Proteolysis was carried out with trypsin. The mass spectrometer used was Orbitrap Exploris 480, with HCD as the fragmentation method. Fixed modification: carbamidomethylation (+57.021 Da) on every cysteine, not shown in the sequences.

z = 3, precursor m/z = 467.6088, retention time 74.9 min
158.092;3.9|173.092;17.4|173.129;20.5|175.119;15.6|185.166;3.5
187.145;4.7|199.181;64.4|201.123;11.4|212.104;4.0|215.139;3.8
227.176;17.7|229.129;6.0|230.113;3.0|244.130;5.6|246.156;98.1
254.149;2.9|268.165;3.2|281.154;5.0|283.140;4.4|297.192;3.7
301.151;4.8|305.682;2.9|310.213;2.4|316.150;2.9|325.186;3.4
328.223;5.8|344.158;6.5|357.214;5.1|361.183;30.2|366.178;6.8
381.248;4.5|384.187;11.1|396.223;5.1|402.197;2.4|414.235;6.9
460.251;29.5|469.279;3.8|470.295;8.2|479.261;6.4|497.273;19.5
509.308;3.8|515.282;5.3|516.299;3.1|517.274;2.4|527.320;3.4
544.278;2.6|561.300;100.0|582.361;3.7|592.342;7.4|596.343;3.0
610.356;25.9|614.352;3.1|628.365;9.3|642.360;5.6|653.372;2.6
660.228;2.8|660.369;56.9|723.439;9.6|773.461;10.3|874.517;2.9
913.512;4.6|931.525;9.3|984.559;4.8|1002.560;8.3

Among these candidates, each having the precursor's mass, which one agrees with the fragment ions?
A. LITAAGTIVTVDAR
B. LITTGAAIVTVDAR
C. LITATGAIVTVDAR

LITAAGTIVTVDAR, labeled A. b and y ions matched: 14 for A, 11 for B and 12 for C.

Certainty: 99%
Fragment matches:
- y5, 561.300
- y2, 246.156
- a2, 199.181
- y6, 660.369
- y3, 361.183
- y4, 460.251
- b7-H2O, 610.356
- VT-CO internal, 173.129
- b2, 227.176
- TA internal, 173.092
- y1, 175.119
- VT internal, 201.123
- b8-H2O, 723.439
- b7, 628.365
- y9, 931.525
- y10, 1002.560
- b5, 470.295
- y3-NH3, 344.158
- y2-NH3, 229.129
- b3, 328.223
- TAA internal, 244.130
- y6-H2O, 642.360
- ITAA internal, 357.214
- y5 2+, 281.154
- TAAG internal, 301.151
- IT-CO internal, 187.145
- y9-H2O, 913.512
- b4-H2O, 381.248
- AGT-H2O internal, 212.104
- y1-NH3, 158.092
- IT internal, 215.139
- b6-H2O, 509.308
- b6, 527.320
- AGT internal, 230.113
- TVD internal, 316.150
- y5-NH3, 544.278
- b3-H2O, 310.213